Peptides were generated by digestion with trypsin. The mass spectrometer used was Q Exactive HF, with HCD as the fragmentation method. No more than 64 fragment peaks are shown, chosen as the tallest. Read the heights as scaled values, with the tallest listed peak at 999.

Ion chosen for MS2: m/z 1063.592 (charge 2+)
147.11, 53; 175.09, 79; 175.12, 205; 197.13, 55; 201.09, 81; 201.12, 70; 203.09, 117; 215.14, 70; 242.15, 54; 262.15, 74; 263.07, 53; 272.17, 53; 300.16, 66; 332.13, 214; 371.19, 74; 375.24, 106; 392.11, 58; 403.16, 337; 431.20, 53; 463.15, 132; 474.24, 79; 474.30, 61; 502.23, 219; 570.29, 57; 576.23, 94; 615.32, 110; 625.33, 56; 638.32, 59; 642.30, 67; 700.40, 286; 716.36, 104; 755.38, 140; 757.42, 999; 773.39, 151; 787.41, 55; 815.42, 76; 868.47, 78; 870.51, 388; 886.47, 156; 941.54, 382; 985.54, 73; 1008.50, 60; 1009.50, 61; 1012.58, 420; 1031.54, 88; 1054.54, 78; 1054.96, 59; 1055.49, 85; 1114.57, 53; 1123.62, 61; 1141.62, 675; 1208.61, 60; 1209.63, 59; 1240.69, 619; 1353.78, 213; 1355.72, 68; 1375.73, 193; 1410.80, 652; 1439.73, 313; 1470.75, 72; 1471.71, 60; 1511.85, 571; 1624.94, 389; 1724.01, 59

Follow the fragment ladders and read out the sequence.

A neutral mass of 2125.169 Da follows from the precursor at m/z 1063.592 with charge 2+.

y ions: C-terminus first, starting mass water plus a proton (19.018):
y1 175.12: +156.10 = R
y2 262.15: +87.03 = S
y3 375.24: +113.09 = L/I
y4 474.30: +99.06 = V
y6 700.40: +226.10 = perhaps E + P (order unknown)
y7 757.42: +57.02 = G
y8 870.51: +113.09 = L/I
y9 941.54: +71.03 = A
y10 1012.58: +71.04 = A
y11 1141.62: +129.04 = E
y12 1240.69: +99.07 = V
y13 1353.78: +113.09 = L/I
y14 1410.80: +57.02 = G
y15 1511.85: +101.05 = T
y16 1624.94: +113.09 = L/I
y17 1724.01: +99.07 = V
Gap between the last y ion and the whole peptide (MH+): 402.17 = a gap that this step does not resolve

b ladder, starting at 1.007 for a proton, read from the N-terminus:
b2 203.09: +202.08 = perhaps A + M, or T + T (order unknown)
b3 332.13: +129.04 = E
b4 403.16: +71.03 = A
b5 502.23: +99.07 = V
b6 615.32: +113.09 = L/I
b7 716.36: +101.04 = T
b8 773.39: +57.03 = G
b9 886.47: +113.08 = L/I
b10 985.54: +99.07 = V
b11 1114.57: +129.03 = E

Together the steps give [gap 202.08]EAVLTGLVEAALG[gap 226.10]VLSR, with each open stretch written as its mass. Read L as L or I.

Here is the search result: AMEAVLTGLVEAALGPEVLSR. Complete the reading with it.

202.08: AM, 202.078 by calculation
226.10: PE, 226.095 by calculation
The whole peptide comes to 2125.145 Da, against 2125.169 measured.

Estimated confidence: 0.90
Peak annotations: a2 = 175.09, y1 = 175.12, int. LT-H2O = 197.13, int. EA = 201.09, int. LS = 201.12, b2 = 203.09, int. LT = 215.14, int. ALG = 242.15, y2 = 262.15, int. EAV = 300.16, b3 = 332.13, y3 = 375.24, b4 = 403.16, int. MEAV = 431.20, a5 = 474.24, y4 = 474.30, b5 = 502.23, b6 = 615.32, y6 = 700.40, b7 = 716.36, b8-H2O = 755.38, y7 = 757.42, b8 = 773.39, b9-H2O = 868.47, y8 = 870.51, b9 = 886.47, y9 = 941.54, b10 = 985.54, y10 = 1012.58, b11 = 1114.57, y11-H2O = 1123.62, y11 = 1141.62, y12 = 1240.69, y13 = 1353.78, y14 = 1410.80, y15 = 1511.85, y16 = 1624.94, y17 = 1724.01